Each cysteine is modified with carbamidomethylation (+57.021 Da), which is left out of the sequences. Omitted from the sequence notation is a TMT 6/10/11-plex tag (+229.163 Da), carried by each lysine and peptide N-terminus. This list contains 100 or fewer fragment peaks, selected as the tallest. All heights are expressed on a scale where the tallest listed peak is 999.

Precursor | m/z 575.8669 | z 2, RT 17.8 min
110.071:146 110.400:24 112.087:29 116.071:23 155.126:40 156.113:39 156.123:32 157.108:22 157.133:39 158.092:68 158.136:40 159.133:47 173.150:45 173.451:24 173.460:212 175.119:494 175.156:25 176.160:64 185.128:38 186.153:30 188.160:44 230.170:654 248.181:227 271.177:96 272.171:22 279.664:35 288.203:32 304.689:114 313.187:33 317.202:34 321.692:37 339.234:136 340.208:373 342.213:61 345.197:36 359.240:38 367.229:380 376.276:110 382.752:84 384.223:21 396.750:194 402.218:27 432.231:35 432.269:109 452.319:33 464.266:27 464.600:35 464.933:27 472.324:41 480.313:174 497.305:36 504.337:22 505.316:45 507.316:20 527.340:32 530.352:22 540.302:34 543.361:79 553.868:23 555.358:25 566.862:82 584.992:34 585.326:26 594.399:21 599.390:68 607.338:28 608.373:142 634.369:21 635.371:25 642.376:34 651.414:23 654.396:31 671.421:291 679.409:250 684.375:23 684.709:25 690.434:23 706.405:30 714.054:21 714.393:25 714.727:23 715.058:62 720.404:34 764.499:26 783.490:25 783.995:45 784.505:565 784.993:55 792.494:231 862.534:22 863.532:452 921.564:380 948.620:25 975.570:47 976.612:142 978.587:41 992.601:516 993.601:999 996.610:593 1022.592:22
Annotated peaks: y1 +R 175.119; y2 +I 288.203; y3 +A 359.240; y4 +L 472.324; y5 +A 543.361; y6 +Q 671.421; y7 +I 784.505; b1 +H 367.229; b2 +I 480.313; b3 +Q 608.373; b4 +A 679.409; b4 2+ 340.208; b5 +L 792.494; b5 2+ 396.750; b6 +A 863.532; b6 2+ 432.269; b7 +I 976.612; y1-H2O 157.108; y1-NH3 158.092; y2-NH3 271.177; y3-NH3 342.213; y6-NH3 654.396; a1 339.234; a2 452.319; a4 651.414; a5 764.499; a7 948.620; p-H2O 2+ 566.862; internal AL-CO 157.133; internal AL 185.128; internal IQA 313.187; internal QALA 384.223; immonium H 110.071; immonium R-NH3 112.087; whole tag 230.170
Peptide candidates:
#1 HIQALAIR [confident, 99%]
Modified residues: only the fixed ones
Calculated monoisotopic mass: 1149.7185 Da
Cleavages seen: 7 of 7
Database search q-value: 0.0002
Source protein: Insulin-degrading enzyme (IDE, P14735)
Protein positions: 885-892
Organism: Homo sapiens
Order taken from the database: none

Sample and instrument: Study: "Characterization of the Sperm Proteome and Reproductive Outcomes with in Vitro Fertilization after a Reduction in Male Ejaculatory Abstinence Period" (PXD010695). Sample species: Homo sapiens. Sample details: material: sperm from semen; clinical group: normal. The protease used was trypsin. Fragmentation: HCD; instrument: Orbitrap Fusion.